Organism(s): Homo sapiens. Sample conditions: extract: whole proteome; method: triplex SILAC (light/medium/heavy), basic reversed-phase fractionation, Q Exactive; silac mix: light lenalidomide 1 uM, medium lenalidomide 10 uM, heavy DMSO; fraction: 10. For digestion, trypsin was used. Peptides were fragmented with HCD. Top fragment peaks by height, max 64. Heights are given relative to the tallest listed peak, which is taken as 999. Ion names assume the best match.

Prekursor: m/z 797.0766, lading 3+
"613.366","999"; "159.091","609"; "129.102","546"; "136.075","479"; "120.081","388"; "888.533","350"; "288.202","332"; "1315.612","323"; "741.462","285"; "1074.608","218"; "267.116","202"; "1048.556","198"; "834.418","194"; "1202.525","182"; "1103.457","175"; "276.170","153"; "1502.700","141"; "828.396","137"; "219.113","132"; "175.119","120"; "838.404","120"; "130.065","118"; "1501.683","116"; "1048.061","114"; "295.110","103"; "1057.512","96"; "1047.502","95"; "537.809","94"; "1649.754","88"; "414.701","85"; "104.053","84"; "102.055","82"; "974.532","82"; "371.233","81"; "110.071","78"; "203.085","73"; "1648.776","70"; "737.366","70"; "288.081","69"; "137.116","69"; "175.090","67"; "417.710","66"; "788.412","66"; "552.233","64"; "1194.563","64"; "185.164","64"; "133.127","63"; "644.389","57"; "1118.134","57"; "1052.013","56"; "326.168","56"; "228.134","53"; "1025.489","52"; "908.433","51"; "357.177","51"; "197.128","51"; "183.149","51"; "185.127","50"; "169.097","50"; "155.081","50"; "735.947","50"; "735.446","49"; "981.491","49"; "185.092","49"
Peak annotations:
* 175.119 = y1
* 288.202 = y2
* 613.366 = y5
* 741.462 = y6
* 371.233 = y6^2
* 888.533 = y7
* 1074.608 = y8
* 537.809 = y8^2
* 974.532 = y15^2
* 1048.061 = y16^2
* 295.110 = b2
* 1103.457 = b8
* 552.233 = b8^2
* 1202.525 = b9
* 1315.612 = b10
* 1501.683 = b11
* 1648.776 = b12
* 267.116 = a2
* 197.128 = int(PV)
* 276.170 = int(FK)
* 326.168 = int(PVE)
* 102.055 = immonium E
* 104.053 = immonium M
* 120.081 = immonium F
* 136.075 = immonium Y
* 159.091 = immonium W
* 1048.556 = y16^2 13C
Putative IDs: {"YMFFNREDVLWFKPVELR": "99%"}
Modifications: none
Elemental formula: C115H165N27O27S
Cleavages seen: 10 of 17
Protein match: Pre-rRNA-processing protein TSR1 homolog (TSR1, Q2NL82)
Species: Homo sapiens
Observed mass: 2388.208 Da
Stretches of unproven order: Y1-M2, F4-D8, P14-E16